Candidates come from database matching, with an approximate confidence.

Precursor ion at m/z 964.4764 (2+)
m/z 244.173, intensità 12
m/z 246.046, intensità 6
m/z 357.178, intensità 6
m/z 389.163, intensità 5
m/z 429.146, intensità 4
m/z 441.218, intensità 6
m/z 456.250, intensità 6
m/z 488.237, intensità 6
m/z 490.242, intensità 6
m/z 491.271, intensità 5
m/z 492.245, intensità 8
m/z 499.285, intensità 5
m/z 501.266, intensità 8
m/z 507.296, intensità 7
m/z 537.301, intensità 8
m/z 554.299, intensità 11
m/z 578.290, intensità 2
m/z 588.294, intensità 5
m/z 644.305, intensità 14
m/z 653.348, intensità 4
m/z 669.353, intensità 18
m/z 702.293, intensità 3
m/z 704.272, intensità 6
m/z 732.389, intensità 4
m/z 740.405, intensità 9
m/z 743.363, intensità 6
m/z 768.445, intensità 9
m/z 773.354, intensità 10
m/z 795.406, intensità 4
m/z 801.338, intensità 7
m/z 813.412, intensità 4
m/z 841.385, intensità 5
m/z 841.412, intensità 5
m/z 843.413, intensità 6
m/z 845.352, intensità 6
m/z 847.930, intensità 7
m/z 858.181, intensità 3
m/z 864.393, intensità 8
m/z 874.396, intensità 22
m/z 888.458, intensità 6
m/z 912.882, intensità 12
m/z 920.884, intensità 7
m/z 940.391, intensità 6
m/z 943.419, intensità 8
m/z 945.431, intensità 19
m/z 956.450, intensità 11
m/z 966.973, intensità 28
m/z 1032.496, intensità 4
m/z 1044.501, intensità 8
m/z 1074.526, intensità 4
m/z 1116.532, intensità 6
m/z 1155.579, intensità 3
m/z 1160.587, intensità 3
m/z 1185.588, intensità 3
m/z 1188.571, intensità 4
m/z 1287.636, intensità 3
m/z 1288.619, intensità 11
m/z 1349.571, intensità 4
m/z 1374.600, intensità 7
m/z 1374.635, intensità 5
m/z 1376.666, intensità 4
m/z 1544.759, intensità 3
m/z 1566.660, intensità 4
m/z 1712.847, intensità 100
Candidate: SQPAGLSTAAVATEGMPDPK (confident)
Mods: none; Formula: C81H134N22O30S; Error: +1.3 ppm; Share of listed intensity explained: 41%; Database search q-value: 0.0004; Neutral mass: 1926.938 Da
Peaks accounted for: 1712.847 (y18); 874.396 (y8); 945.431 (y9); 644.305 (y6); 554.299 (b6); 773.354 (y7); 1044.501 (y10); 847.930 (y18-H2O^2); 441.218 (b5); 456.250 (y4); 1374.635 (y14); 813.412 (b9); 795.406 (b9-H2O); 1155.579 (b13); 1287.636 (y13); 1544.759 (y16)

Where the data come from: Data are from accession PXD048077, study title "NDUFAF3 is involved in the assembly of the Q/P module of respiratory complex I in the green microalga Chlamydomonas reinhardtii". Origin (species): Chlamydomonas reinhardtii. Experimental condition: material: purified mitochondria; extract: immunoprecipitation eluate. Digestion was done with trypsin. Spectra were acquired on Q Exactive.